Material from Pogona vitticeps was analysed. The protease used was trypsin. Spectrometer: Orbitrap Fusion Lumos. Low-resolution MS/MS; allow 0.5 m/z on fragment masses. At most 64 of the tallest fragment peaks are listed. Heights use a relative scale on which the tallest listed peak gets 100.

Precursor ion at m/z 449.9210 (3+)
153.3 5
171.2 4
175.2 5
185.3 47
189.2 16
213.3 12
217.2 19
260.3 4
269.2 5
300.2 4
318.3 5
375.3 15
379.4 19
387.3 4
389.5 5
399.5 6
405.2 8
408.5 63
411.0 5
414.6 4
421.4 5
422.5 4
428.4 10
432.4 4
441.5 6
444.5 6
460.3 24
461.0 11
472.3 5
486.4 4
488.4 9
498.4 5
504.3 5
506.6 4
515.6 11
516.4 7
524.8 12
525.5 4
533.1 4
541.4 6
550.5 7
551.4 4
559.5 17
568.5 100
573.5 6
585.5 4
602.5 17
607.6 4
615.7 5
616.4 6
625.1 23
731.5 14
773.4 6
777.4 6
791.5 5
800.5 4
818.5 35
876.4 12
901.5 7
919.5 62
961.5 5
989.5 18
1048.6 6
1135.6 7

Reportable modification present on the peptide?
No.

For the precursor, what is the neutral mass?
By the relation M = (m/z − 1.00728) × 3, M is 1346.741 Da.

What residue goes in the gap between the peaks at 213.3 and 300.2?
The residue mass of serine (S) is 87.0, which matches the gap of 86.9.

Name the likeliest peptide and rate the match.
1) VISETSESRVLK [secure]

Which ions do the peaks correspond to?
* 260.3 = y2
* 602.5 = y5
* 731.5 = y6
* 818.5 = y7
* 919.5 = y8
* 460.3 = y8²⁺
* 1048.6 = y9
* 524.8 = y9²⁺
* 1135.6 = y10
* 568.5 = y10²⁺
* 379.4 = y10³⁺
* 625.1 = y11²⁺
* 213.3 = b2
* 300.2 = b3
* 989.5 = b9
* 498.4 = y4-NH3
* 585.5 = y5-NH3
* 800.5 = y7-H2O
* 901.5 = y8-H2O
* 559.5 = y10-H2O²⁺
* 408.5 = b8-H2O²⁺
* 185.3 = a2